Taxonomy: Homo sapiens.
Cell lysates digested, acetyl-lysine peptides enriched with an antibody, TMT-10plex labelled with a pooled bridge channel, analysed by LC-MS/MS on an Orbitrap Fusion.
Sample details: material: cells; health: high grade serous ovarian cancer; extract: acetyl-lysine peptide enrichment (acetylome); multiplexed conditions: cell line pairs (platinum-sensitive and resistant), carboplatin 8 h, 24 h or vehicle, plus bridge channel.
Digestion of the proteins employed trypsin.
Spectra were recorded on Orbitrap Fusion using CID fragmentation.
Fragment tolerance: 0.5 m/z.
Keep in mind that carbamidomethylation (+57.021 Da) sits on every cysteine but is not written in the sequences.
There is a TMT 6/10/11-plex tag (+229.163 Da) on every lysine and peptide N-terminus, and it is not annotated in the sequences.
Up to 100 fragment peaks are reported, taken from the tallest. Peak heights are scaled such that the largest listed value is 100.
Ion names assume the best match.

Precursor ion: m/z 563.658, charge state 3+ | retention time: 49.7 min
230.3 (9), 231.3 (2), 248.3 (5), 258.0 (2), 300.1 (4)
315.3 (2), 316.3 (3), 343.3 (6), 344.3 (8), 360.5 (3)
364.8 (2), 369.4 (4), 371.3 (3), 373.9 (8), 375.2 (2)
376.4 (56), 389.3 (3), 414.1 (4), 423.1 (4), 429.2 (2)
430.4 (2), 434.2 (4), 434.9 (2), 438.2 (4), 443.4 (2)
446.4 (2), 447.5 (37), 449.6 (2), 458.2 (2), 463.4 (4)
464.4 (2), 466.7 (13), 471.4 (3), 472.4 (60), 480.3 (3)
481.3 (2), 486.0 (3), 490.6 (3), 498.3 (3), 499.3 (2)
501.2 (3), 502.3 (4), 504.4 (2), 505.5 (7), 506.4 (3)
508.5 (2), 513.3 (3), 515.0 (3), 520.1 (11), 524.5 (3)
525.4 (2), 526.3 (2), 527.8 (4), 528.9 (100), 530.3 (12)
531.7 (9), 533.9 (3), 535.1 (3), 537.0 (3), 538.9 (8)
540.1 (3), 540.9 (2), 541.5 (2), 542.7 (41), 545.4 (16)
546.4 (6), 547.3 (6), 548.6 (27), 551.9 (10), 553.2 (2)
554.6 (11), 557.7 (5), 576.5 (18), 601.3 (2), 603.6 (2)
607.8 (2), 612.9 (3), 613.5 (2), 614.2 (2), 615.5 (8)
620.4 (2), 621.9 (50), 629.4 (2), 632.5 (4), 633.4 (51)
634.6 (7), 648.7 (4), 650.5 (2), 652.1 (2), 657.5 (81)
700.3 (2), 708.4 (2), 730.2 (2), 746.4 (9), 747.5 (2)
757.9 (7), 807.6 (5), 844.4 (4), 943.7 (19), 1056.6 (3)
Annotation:
* 376.4 = y(1)
* 447.5 = y(2)
* 576.5 = y(3)
* 633.4 = y(4)
* 746.4 = y(5)
* 542.7 = b(3)
* 844.4 = b(6)
* 943.7 = b(7)
* 472.4 = b(7)^2
* 1056.6 = b(8)
* 528.9 = b(8)^2
* 621.9 = b(10)^2
* 657.5 = b(11)^2
* 615.5 = y(4)-18
* 524.5 = b(3)-18
* 520.1 = b(8)-18^2
* 548.6 = b(9)-18^2
* 634.6 = y(4) M+1
* 747.5 = y(5) M+1
Suggested sequence: PSQSTNVLGEAK - 99%
Chemical formula: C67[13C]8H127N17[15N]2O24 | Calculated monoisotopic mass: 1687.9510 Da | Backbone bonds with an ion: 7 of 11 | Source protein: Immunoglobulin G-binding protein A (spa, P38507) | Organism: Staphylococcus aureus | Precursor neutral mass: 1687.952 Da | Termini: one end was not made by the enzyme | Order not fixed by the main ion series: P1-Q3, S4-N6